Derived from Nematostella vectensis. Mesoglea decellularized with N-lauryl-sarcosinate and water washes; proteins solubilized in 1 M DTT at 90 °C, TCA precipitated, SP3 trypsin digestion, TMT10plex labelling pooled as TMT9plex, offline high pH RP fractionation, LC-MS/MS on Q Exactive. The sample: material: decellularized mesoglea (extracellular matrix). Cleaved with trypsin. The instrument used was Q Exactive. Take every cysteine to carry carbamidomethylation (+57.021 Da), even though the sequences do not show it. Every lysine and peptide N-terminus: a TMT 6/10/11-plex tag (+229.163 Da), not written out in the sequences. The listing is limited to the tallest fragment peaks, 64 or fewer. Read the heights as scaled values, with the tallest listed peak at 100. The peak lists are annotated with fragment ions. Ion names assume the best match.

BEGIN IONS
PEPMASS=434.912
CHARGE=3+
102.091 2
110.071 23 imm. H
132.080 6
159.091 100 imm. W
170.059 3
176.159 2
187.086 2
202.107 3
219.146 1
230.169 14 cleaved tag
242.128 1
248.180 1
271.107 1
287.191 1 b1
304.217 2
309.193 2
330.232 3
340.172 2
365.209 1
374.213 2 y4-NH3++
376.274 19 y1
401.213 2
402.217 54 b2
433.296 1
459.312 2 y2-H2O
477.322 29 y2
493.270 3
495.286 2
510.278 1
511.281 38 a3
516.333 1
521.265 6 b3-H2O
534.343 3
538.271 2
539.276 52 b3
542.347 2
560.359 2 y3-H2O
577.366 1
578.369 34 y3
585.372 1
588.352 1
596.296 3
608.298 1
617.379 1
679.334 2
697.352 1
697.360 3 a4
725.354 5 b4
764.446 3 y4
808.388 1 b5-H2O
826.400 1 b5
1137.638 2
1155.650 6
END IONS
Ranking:
  GDHWTTK (high)
Mods: only the fixed ones | Elemental formula: C53[13C]8H93N13[15N]2O16 | Calculated mass: 1301.7134 Da | Matched intensity: 85% | Neutral mass: 1301.714 Da | Order not shown by the fragments: none